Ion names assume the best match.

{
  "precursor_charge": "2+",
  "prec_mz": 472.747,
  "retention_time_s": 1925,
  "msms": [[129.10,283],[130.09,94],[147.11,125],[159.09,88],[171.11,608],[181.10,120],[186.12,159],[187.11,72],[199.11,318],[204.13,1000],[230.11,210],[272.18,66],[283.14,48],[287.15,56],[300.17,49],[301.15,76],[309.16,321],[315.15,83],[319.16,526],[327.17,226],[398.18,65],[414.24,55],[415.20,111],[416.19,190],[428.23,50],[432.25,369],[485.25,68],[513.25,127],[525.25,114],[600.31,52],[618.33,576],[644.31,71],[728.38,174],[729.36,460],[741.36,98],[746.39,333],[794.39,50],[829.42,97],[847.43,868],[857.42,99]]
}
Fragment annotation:
129.10: y1-H2O
130.09: y1-NH3
147.11: y1
159.09: immonium W
171.11: a2
181.10: b2-H2O
186.12: y2-H2O
187.11: y2-NH3
199.11: b2
204.13: y2
230.11: internal TQ
272.18: internal WL-CO
287.15: internal QW-CO
300.17: internal WL
301.15: y3-H2O
309.16: b3-H2O
315.15: internal QW
319.16: y3
327.17: b3
414.24: y4-H2O
415.20: internal WLD
416.19: internal TQW
428.23: internal QWL
432.25: y4
485.25: a4
513.25: b4
618.33: y5
728.38: y6-H2O
729.36: y6-NH3
741.36: b6
746.39: y6
829.42: y7-H2O
847.43: y7
Peptide call: PTQWLDGK
How sure: very high, 99%
Modifications: none; Chemical formula: C43H65N11O13; Monoisotopic mass: 943.4763 Da; Matched intensity: 94%; Bonds covered: 7 of 7

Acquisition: Organism(s): Homo sapiens. How were the ions fragmented? By HCD.